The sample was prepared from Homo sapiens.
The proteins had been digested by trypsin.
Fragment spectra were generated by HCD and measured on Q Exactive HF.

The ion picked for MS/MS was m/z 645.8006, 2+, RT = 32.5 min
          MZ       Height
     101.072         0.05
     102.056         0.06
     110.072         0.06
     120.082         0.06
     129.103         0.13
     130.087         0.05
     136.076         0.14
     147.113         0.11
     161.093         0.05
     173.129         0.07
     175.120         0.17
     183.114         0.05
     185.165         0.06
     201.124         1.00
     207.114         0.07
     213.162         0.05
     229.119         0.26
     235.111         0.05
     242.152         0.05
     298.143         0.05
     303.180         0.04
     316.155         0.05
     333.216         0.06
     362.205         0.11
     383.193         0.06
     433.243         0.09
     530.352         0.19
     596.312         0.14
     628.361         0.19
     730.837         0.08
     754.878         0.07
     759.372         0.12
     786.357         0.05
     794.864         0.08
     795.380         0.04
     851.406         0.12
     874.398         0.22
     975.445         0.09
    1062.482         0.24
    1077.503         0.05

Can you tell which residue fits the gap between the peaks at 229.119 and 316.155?
Spacing 87.036 -> serine (S), residue mass 87.032.

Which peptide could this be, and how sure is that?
{"DISTN(deam)YYASQK": "very high, 99%"}

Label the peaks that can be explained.
immonium Q 101.072, y1-H2O+ 129.103, y1-NH3+ 130.087, immonium Y 136.076, y1+ 147.113, a2+ 201.124, internal YA-CO 207.114, b2+ 229.119, internal YA 235.111, b3-H2O+ 298.143, b3+ 316.155, y3+ 362.205, y4+ 433.243, y5+ 596.312, y6+ 759.372, y7+ 874.398, y8+ 975.445, y9+ 1062.482

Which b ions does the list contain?
b2 and b3.

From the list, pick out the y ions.
y1, y3, y4, y5, y6, y7, y8 and y9.